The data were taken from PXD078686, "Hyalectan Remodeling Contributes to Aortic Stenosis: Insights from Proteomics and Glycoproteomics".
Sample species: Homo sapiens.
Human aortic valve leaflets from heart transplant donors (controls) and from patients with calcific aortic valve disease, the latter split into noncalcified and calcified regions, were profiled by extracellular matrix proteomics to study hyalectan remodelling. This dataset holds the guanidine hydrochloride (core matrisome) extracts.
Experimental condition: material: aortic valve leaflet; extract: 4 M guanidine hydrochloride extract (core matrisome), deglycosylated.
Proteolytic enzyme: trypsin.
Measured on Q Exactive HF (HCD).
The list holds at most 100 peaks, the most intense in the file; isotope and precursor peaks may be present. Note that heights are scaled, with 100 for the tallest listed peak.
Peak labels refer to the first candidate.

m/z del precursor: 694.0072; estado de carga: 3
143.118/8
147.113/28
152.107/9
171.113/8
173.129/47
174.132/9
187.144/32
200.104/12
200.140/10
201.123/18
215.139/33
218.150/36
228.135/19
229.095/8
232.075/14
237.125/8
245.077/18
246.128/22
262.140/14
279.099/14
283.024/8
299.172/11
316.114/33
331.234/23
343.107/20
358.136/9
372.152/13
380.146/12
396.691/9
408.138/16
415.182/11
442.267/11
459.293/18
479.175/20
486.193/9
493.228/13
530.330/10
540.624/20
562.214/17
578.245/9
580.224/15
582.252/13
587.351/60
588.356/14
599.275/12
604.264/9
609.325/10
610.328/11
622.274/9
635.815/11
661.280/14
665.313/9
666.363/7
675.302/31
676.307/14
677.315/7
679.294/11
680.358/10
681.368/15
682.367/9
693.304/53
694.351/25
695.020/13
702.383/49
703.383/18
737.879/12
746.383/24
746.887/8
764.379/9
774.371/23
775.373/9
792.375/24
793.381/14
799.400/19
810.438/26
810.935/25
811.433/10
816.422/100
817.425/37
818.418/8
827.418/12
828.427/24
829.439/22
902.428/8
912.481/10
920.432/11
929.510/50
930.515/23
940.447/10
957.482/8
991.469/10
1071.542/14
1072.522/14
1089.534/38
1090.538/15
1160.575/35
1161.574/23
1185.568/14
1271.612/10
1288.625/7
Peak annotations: 147.113 y1+; 218.150 y2+; 331.234 y3+; 459.293 y4+; 530.330 y5+; 587.351 y6+; 702.383 y7+; 816.422 y8+; 929.510 y9+; 1089.534 y10+; 1160.575 y11+; 1288.625 y12+; 215.139 b2+; 493.228 b4+; 622.274 b5+; 792.375 b7+; 920.432 b8+; 991.469 b9+; 200.140 y2-H2O+; 201.123 y2-NH3+; 442.267 y4-NH3+; 799.400 y8-NH3+; 912.481 y9-NH3+; 1072.522 y10-NH3+; 1271.612 y12-NH3+; 635.815 y12-H2O++; 604.264 b5-H2O+; 675.302 b6-H2O+; 774.371 b7-H2O+; 902.428 b8-H2O+; 187.144 a2+; 764.379 a7+; 143.118 int AV-CO; 171.113 int AV; 200.104 int QA; 228.135 int VQ; 232.075 int AC(cam); 245.077 int DE; 279.099 int YD; 299.172 int AVQ; 316.114 int DEA; 358.136 int NDGA; 372.152 int DGAQ; 380.146 int TYD; 408.138 int YDE; 415.182 int DEAV; 479.175 int YDEA; 588.356 y6+ 13C; 676.307 b6-H2O+ 13C; 677.315 b6-H2O+ 13C2; 703.383 y7+ 13C; 775.373 b7-H2O+ 13C; 793.381 b7+ 13C; 817.425 y8+ 13C; 930.515 y9+ 13C; 1090.538 y10+ 13C; 1161.574 y11+ 13C
First choice: LTYDEAVQAC(cam)LNDGAQIAK (very strong)
Modified residues: carbamidomethylation on C10
Elemental formula: C88H142N24O32S
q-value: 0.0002
Organism: Homo sapiens
Precursor neutral mass: 2079.000 Da
Residues whose order the peaks leave open: L1-T2, Y3-D4, A6-V7